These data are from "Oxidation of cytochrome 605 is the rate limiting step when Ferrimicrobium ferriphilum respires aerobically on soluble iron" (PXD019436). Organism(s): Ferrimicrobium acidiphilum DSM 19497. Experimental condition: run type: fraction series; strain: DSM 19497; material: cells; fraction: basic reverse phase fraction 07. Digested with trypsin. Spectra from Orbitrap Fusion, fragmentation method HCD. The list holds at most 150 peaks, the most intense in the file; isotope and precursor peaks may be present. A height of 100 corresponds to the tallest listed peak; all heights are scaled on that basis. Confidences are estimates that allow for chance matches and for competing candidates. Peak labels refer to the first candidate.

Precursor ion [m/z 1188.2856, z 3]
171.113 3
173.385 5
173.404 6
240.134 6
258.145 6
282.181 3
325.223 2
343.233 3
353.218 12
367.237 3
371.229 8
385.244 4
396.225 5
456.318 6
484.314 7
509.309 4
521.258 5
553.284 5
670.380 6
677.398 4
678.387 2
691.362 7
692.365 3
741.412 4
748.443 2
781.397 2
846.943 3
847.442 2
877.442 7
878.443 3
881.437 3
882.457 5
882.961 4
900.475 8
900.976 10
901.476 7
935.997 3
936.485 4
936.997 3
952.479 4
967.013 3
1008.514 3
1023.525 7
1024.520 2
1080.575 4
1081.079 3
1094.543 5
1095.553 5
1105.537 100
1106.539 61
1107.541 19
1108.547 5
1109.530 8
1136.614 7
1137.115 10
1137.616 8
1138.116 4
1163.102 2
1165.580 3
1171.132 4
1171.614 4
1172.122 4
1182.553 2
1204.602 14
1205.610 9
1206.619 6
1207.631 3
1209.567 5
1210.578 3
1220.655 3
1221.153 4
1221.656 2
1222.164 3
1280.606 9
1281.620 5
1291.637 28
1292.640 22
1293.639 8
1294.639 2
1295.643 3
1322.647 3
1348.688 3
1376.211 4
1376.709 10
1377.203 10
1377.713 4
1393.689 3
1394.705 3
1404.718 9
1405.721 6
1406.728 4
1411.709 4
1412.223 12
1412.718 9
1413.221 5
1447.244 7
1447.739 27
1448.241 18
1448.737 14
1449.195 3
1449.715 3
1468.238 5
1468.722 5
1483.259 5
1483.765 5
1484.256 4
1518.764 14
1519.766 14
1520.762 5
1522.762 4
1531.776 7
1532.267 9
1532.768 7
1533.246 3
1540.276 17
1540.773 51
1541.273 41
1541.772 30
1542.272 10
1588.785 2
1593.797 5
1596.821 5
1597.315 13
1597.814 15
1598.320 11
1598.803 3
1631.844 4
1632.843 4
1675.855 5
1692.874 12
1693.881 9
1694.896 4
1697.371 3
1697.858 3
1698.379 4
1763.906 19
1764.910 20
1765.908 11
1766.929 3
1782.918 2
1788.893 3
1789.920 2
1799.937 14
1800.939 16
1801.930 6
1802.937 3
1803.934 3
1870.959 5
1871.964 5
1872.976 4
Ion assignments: 521.258 = y5; 691.362 = y7; 877.442 = y8; 1105.537 = y10; 1204.602 = y11; 1291.637 = y12; 1404.718 = y13; 1518.764 = y14; 1631.844 = y15; 1799.937 = y17; 900.475 = y17^2; 1870.959 = y18; 935.997 = y18^2; 1376.211 = y27^2; 1411.709 = y28^2; 1447.244 = y29^2; 1540.276 = y31^2; 1596.821 = y32^2; 171.113 = b2; 258.145 = b3; 371.229 = b4; 484.314 = b5; 670.380 = b7; 741.412 = b8; 1593.797 = b17; 1692.874 = b18; 846.943 = b18^2; 1763.906 = b19; 882.457 = b19^2; 1136.614 = b24^2; 1782.918 = y17-NH3; 1531.776 = y31-NH3^2; 240.134 = b3-H2O; 353.218 = b4-H2O; 1023.525 = b12-NH3; 1675.855 = b18-NH3; 1171.132 = b25-H2O^2; 1171.614 = b25-NH3^2; 1220.655 = b26-H2O^2; 343.233 = a4; 456.318 = a5; 282.181 = int. PAL; 396.225 = int. PALN; 509.309 = int. PALNL; 692.365 = y7 13C; 847.442 = b18^2 13C; 878.443 = y8 13C; 882.961 = b19^2 13C; 900.976 = y17^2 13C; 901.476 = y17^2 13C2; 1024.520 = b12-NH3 13C; 1106.539 = y10 13C; 1107.541 = y10 13C2; 1108.547 = y10 13C3; 1137.115 = b24^2 13C; 1137.616 = b24^2 13C2; 1138.116 = b24^2 13C3; 1172.122 = b25-NH3^2 13C; 1205.610 = y11 13C; 1206.619 = y11 13C2; 1207.631 = y11 13C3; 1221.153 = b26-H2O^2 13C; 1221.656 = b26-H2O^2 13C2; 1222.164 = b26-H2O^2 13C3; 1292.640 = y12 13C; 1293.639 = y12 13C2; 1294.639 = y12 13C3; 1376.709 = y27^2 13C; 1377.203 = y27^2 13C2; 1377.713 = y27^2 13C3; 1405.721 = y13 13C; 1406.728 = y13 13C2; 1412.223 = y28^2 13C; 1412.718 = y28^2 13C2; 1413.221 = y28^2 13C3; 1519.766 = y14 13C; 1520.762 = y14 13C2; 1532.267 = y31-NH3^2 13C; 1532.768 = y31-NH3^2 13C2; 1540.773 = y31^2 13C; 1541.273 = y31^2 13C2; 1541.772 = y31^2 13C3; 1597.315 = y32^2 13C; 1597.814 = y32^2 13C2; 1598.320 = y32^2 13C3; 1632.843 = y15 13C; 1693.881 = b18 13C; 1694.896 = b18 13C2; 1764.910 = b19 13C; 1765.908 = b19 13C2; 1800.939 = y17 13C; 1801.930 = y17 13C2; 1802.937 = y17 13C3; 1871.964 = y18 13C; 1872.976 = y18 13C2
Interpretation: AVSLLN(+0.98)AAAGNGIAHTMVAPALNLSVPMWGLSGTEK
ID confidence: 0.85
Alternative assignments: none
Modifications: deamidation on N6
Theoretical neutral mass: 3561.8324 Da
Bonds covered: 19 of 35
Taxon: Ferrimicrobium acidiphilum
Observed mass: 3561.835 Da
Order not shown by the fragments: A1-V2, N6-A7, G10-M17, P20-A21, P27-M28, G30-L31, S32-K36